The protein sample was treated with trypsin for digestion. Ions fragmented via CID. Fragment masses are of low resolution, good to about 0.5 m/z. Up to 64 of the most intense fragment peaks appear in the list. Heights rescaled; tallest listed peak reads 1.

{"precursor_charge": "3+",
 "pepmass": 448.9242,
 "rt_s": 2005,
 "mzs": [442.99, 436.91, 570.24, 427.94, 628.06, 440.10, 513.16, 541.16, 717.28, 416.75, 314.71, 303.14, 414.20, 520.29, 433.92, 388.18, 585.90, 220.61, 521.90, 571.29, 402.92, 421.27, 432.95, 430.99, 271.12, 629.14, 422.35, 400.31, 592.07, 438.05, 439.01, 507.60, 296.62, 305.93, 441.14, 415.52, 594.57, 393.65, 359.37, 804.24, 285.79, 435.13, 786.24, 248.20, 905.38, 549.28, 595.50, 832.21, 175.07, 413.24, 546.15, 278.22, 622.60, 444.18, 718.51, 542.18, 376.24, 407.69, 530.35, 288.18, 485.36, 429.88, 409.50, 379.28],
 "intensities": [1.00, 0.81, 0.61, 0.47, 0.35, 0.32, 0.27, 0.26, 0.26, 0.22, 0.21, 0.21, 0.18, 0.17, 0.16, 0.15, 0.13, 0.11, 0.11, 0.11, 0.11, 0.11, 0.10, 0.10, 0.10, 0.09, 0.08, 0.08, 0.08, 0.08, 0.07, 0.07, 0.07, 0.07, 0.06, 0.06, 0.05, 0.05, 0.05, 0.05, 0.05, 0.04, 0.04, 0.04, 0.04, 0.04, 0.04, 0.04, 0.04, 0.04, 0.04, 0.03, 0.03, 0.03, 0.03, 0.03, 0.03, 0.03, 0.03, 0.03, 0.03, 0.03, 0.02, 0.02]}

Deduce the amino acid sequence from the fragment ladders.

The precursor's neutral mass is 1343.751 Da, given m/z 448.9242 and charge 3+.

y ions in order from the C-terminus, measured from water plus a proton (19.018):
y1 175.07: +156.05 = R
y2 303.14: +128.07 = Q
y3 440.10: +136.96 = H
y4 541.16: +101.06 = T
y5 628.06: +86.90 = S
y7 832.21: +204.15 = a gap consistent with F + G, or G + M(+15.99)
Going from the last y ion to the whole peptide (MH+): 512.55 = a gap consistent with P + W, after taking off the terminal +229.16

Beginning at a proton (1.007), read the b ions from the N-terminus:
b2 414.20: +413.19 = a gap consistent with A + L/I, or P + S, after taking off the terminal +229.16
b3 513.16: +98.96 = V
b4 570.24: +57.08 = G
b5 717.28: +147.04 = F
b7 905.38: +188.10 = a gap consistent with G + M, or S + T
From the last b ion to the whole peptide (MH+ - H2O): 421.37 = a gap that this step does not resolve

Reading, N- to C-terminus: <413.19>VGFSTHQR (unresolved stretches are given as masses).

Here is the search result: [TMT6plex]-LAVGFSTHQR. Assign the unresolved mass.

413.19 Da is [TMT6plex]-LA, whose residues add up to 413.284.
Whole peptide: calculated 1343.751 Da, measured 1343.751.

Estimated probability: 99%
Identified fragments: y1 = 175.07; y3 2+ = 220.61; y4 2+ = 271.12; y2 = 303.14; y5 2+ = 314.71; y6 2+ = 388.18; b6-H2O 2+ = 393.65; b6 2+ = 402.92; b2 = 414.20; y7 2+ = 416.75; y3 = 440.10; y3 13C = 441.14; parent-H2O 3+ = 442.99; b3 = 513.16; b8 2+ = 521.90; y4 = 541.16; y4 13C = 542.18; b4 = 570.24; b4 13C = 571.29; b9 2+ = 585.90; y5 = 628.06; y5 13C = 629.14; b5 = 717.28; y7 = 832.21; b7 = 905.38